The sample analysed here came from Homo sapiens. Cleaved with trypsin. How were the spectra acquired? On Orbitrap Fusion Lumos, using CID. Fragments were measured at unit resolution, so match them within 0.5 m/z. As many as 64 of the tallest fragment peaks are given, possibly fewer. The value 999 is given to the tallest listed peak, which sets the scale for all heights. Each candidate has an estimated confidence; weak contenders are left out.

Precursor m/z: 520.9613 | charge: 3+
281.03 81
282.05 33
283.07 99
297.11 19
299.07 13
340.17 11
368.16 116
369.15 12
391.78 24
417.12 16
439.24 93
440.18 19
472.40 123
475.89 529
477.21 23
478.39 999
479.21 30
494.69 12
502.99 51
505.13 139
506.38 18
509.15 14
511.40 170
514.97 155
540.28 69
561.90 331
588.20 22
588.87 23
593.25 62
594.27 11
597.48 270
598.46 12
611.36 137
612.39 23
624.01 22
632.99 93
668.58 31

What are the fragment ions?
391.78 is y5^2 | 475.89 is y7^2 +PA | 511.40 is y8^2 +A | 561.90 is y9^2 +T | 597.48 is y10^2 +A | 632.99 is y11^2 +A | 478.39 is y13^3 +PA | 368.16 is b5 | 439.24 is b6 +A | 540.28 is b7 +T | 611.36 is b8 +A | 624.01 is y11-H2O^2 | 514.97 is precursor-H2O^3 | 369.15 is b5+i | 440.18 is b6+i | 612.39 is b8+i

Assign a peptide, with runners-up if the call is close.
GAPAAATAPAPTAHK[+229.1629]
Confidence: 0.99

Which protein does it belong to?
Histone H1.10 (H1-10, Q92522), residues 129 to 143.

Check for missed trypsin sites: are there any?
It has none.